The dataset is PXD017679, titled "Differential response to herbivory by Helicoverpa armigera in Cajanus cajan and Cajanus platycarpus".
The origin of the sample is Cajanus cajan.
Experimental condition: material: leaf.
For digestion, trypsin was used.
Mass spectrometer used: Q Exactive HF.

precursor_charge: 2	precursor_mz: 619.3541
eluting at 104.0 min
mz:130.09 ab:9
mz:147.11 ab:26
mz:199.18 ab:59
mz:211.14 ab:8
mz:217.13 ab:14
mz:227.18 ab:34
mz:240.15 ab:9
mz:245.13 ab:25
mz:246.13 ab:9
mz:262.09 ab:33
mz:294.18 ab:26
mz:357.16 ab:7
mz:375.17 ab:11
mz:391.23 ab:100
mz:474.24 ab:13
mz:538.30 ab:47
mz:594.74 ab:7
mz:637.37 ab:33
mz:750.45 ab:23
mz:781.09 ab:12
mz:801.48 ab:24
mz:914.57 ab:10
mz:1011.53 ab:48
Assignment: LLTC[Carbamidomethyl]IVFPFK
Posterior probability: 0.99
Modified residues: carbamidomethylation on C4; Elemental formula: C61H96N12O13S; Precursor error: -0.3 ppm; Matched intensity: 86%; Protein's organism: Cajanus cajan; Order not shown by the fragments: T3-C4
Assignments:
mz,ion
130.09,y1-NH3
147.11,y1
199.18,a2
217.13,internal FP-CO
227.18,b2
245.13,internal FP
262.09,internal TC[Carbamidomethyl]
294.18,y2
357.16,internal LTC[Carbamidomethyl]-H2O
375.17,internal LTC[Carbamidomethyl]
391.23,y3
474.24,internal TC[Carbamidomethyl]IV
538.30,y4
637.37,y5
750.45,y6
1011.53,y8